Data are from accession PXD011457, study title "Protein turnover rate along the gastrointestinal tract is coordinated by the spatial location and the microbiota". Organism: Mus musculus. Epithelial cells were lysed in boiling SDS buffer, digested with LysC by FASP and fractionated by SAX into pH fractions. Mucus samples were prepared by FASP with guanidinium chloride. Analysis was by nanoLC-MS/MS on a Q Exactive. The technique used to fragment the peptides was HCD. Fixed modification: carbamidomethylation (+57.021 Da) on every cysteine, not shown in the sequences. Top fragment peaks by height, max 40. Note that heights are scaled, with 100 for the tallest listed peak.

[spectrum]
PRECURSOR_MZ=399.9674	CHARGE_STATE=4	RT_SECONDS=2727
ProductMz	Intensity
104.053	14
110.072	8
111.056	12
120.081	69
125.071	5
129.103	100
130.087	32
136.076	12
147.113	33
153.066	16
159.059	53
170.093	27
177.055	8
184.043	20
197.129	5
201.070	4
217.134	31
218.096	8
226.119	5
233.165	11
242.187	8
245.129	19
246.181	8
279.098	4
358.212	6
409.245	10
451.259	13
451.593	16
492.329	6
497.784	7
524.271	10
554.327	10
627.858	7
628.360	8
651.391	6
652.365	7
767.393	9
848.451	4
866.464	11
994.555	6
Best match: NMPFLKVDKDYVK
Confidence: 0.99
Mass error: +1.5 ppm
Share of listed intensity explained: 71%
Cleavages seen: 11 of 12
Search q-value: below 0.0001
Protein match: Sphingosine-1-phosphate lyase 1 (Sgpl1, Q8R0X7)
Precursor neutral mass: 1595.840 Da
Annotation: 104.053 [M immonium], 120.081 [F immonium], 129.103 [y1-H2O], 130.087 [y1-NH3], 136.076 [Y immonium], 147.113 [y1], 217.134 [internal-PF-CO], 218.096 [a2], 242.187 [internal-LK], 245.129 [internal-PF], 246.181 [y2], 279.098 [internal-DY], 358.212 [internal-PFL], 409.245 [y3], 451.259 [y11³⁺], 451.593 [y11³⁺ isotope], 497.784 [y8²⁺], 524.271 [y4], 554.327 [y9²⁺], 627.858 [y10²⁺], 628.360 [y10²⁺ isotope], 652.365 [y5], 767.393 [y6], 848.451 [y7-H2O], 866.464 [y7], 994.555 [y8]